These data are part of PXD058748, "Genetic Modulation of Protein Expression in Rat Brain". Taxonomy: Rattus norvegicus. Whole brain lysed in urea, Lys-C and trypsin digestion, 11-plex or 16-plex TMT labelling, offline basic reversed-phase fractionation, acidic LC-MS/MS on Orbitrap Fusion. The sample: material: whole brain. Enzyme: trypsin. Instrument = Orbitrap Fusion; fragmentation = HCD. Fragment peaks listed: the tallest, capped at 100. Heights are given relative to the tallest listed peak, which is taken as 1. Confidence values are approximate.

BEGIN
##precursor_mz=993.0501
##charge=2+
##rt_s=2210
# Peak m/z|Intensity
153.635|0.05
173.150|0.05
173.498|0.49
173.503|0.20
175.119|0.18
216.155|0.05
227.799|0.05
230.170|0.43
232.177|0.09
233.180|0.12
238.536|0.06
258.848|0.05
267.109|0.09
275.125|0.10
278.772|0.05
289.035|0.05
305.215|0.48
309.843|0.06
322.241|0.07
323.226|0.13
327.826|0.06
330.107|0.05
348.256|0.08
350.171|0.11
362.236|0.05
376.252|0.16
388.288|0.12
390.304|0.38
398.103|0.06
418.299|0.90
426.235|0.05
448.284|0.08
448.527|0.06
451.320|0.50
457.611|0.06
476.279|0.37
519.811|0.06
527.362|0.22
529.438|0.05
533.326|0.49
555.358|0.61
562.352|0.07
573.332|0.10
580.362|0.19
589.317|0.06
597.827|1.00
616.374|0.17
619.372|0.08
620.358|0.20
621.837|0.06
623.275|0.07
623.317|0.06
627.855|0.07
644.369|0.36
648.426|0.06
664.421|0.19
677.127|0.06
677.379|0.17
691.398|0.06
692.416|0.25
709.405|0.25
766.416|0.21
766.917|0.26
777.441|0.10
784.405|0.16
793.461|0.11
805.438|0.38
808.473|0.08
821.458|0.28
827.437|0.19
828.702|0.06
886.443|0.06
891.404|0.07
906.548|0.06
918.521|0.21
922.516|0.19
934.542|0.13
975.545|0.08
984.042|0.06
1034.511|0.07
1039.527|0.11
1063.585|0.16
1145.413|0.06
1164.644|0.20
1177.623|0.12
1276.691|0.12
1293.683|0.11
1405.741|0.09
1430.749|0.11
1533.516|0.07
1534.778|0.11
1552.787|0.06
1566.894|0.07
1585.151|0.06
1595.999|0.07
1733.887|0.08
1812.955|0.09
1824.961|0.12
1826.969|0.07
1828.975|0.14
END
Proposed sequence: (+304.21)-LHHELENVEEK(+304.21)
P(correct): 99%
Elemental formula: C75[13C]14H143N19[15N]4O27; Calculated monoisotopic mass: 1984.0875 Da; Precursor error: -0.9 ppm; Matched intensity: 40%; Bonds covered: 10 of 10; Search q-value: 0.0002; Source protein: MTCL family member 3 (Mtcl3, A0ABK0L8H3); Location: 448-458; Species: Rattus norvegicus; Observed mass: 1984.086 Da
Ion assignments:
b1: 418.299
b2: 555.358
y1: 451.320
cleaved tag: 305.215
a1: 390.304
b4: 821.458
b3: 692.416
y3: 709.405
a2: 527.362
y7: 1164.644
y5: 922.516
a3: 664.421
y2: 580.362
b6: 1063.585
y10++: 784.405
b5: 934.542
b7: 1177.623
b8: 1276.691
y8: 1293.683
y9: 1430.749
b10: 1534.778
a4: 793.461
b9: 1405.741
y4: 808.473
y2-H2O: 562.352
precursor-H2O++: 984.042
b7++: 589.317
a5: 906.548
y3-H2O: 691.398